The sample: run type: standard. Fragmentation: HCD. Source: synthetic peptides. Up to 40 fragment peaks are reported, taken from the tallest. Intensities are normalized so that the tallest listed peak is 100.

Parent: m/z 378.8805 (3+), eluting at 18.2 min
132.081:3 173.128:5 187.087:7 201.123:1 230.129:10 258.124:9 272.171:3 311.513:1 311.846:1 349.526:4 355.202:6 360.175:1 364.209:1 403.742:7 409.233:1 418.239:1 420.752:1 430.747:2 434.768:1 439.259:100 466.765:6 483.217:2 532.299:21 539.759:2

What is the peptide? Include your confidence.
AWAARGLHPR - very strong

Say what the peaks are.
* 439.259 = y8++
* 532.299 = y9++
* 230.129 = a2
* 258.124 = b2
* 403.742 = y7++
* 355.202 = y9+++
* 272.171 = y2
* 430.747 = y8-NH3++
* 409.233 = y3